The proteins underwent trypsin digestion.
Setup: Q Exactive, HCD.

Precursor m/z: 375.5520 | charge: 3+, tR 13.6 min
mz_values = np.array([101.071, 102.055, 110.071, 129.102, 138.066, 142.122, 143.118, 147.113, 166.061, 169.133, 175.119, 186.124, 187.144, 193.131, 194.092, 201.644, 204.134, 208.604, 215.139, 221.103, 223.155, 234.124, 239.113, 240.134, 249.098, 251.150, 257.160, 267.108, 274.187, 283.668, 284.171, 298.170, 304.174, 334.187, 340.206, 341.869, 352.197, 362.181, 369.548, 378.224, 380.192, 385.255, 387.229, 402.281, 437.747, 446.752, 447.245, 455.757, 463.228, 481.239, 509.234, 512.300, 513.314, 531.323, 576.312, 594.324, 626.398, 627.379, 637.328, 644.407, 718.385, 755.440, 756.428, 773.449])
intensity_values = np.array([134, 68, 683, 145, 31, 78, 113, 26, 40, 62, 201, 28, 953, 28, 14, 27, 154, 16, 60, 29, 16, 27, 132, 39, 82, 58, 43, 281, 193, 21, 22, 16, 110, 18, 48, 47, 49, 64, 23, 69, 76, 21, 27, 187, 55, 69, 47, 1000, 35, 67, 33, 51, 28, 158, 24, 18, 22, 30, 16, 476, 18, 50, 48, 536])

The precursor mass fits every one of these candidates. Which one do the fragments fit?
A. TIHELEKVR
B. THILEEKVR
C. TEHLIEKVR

Choose A, TIHELEKVR. Count of matched b and y ions: 14 for A, 12 for B and 10 for C.

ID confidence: 99%
Peak annotations: {"y7^2": 455.757, "a2": 187.144, "Imm-H": 110.071, "y6": 773.449, "y5": 644.407, "HE internal": 267.108, "y1": 175.119, "y2": 274.187, "y3": 402.281, "y4": 531.323, "HE-CO internal": 239.113, "y7^3": 304.174, "HE-H2O internal": 249.098, "IHE internal": 380.192, "y7-H2O^2": 446.752, "y6-H2O^2": 378.224, "Imm-E": 102.055, "b4": 481.239, "IHE-H2O internal": 362.181, "b2": 215.139, "IH internal": 251.150, "y8^2": 512.300, "y6-H2O": 755.440, "b3": 352.197, "y6-NH3": 756.428, "y8^3": 341.869, "y7-NH3^2": 447.245, "y2-NH3": 257.160, "b4-H2O": 463.228, "HELE internal": 509.234, "y5-NH3": 627.379, "y3-NH3^2": 193.131, "y4-H2O": 513.314, "y6^2": 387.229, "y3^2": 201.644, "b5-H2O": 576.312, "precursor-H2O^3": 369.548, "y5-H2O": 626.398, "y3-NH3": 385.255, "b5": 594.324, "b3-H2O": 334.187, "IH-CO internal": 223.155}